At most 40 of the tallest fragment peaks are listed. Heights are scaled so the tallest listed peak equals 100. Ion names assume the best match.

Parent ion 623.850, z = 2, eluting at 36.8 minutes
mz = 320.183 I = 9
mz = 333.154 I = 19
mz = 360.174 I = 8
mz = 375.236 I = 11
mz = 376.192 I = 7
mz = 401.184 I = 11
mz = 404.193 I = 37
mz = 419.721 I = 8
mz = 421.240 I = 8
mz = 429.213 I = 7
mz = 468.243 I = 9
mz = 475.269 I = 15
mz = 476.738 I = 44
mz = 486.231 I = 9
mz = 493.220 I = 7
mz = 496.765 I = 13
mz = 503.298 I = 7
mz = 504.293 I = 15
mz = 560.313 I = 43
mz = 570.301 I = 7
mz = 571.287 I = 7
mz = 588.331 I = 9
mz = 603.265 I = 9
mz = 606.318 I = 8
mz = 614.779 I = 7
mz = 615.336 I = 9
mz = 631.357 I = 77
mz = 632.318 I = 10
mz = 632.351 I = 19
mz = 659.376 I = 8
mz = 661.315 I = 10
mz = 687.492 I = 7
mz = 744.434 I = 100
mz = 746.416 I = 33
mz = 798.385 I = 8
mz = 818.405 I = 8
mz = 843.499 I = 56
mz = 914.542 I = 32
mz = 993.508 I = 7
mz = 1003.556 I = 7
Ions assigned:
b3: 333.154
y3: 375.236
b4: 404.193
b5-NH3: 486.231
y4: 503.298
y5: 560.313
precursor-NH3++: 615.336
y6: 631.357
y7: 744.434
y8: 843.499
y9: 914.542
Leading candidate: FGQAVLAGQSIR, very strong, 99%
Share of listed intensity explained: 55%
Bonds covered: 7 of 11
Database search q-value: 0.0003
Order not fixed by the main ion series: F1-Q3, S10-R12

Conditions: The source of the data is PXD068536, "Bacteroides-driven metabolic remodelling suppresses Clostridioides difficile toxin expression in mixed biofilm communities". Organism: Phocaeicola dorei CL02T00C15. Sample details: strain: CL02T00C15; medium: SAB+ broth. Proteins were digested with trypsin. What were the spectra measured on? timsTOF Pro.